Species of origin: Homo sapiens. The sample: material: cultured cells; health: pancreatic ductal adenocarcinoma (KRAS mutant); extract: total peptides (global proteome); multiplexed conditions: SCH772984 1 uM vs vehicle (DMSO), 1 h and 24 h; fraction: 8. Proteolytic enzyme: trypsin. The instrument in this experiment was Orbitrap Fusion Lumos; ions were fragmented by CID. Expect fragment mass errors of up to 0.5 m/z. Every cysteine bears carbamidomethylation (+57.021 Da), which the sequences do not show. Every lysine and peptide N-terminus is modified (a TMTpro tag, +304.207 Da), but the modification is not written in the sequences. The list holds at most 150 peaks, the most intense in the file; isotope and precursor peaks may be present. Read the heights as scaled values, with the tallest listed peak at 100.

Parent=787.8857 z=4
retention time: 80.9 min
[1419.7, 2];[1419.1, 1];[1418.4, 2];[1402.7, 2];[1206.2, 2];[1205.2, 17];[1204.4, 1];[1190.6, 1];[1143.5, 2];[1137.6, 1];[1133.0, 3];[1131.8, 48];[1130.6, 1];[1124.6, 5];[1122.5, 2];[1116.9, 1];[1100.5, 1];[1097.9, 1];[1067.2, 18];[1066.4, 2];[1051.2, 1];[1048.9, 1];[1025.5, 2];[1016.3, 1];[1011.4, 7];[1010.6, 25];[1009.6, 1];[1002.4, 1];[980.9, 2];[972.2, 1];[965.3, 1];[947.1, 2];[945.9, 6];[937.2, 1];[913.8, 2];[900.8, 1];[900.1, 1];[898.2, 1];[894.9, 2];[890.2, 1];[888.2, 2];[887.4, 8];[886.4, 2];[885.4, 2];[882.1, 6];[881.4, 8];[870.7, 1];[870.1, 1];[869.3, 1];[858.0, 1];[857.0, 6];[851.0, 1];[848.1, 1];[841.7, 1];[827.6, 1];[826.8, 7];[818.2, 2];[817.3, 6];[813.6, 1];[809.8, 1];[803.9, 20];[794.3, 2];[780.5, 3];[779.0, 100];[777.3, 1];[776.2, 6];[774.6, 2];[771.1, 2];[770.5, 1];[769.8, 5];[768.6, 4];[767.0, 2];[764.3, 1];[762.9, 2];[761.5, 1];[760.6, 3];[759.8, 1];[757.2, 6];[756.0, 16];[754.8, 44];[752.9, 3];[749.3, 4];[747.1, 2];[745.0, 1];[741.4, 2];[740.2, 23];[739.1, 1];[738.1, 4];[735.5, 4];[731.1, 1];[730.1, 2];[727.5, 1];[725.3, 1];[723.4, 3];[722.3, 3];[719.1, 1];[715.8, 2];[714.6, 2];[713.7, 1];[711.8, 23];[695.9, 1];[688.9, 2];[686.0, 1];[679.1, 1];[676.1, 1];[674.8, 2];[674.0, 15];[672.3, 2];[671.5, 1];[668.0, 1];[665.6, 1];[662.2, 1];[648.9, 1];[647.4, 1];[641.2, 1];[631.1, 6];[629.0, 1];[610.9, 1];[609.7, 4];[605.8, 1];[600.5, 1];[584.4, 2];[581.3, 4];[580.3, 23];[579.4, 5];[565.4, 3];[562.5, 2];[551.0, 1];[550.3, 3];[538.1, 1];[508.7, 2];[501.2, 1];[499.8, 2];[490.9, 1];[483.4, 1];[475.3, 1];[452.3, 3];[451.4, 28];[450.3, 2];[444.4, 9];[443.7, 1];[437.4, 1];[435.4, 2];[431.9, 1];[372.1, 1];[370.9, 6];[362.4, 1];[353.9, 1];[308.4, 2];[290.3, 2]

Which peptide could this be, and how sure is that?
CQLLQQHEEYQEELEFCEK [firm, 99%]

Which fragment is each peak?
y4++	444.4
y1	451.4
y1 isotope	452.3
y2	580.3
y2 isotope	581.3
y3-H2O	722.3
y3-NH3	723.4
y3	740.2
y3 isotope	741.4
b10++	817.3
b11++	881.4
y4	887.4
y4 isotope	888.2
b12++	945.9
b13++	1010.6
b14++	1067.2
b15++	1131.8
b16++	1205.2

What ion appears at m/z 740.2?
m/z 740.2 is assigned as y3, that is, the last 3 residues (CEK), charge 1+.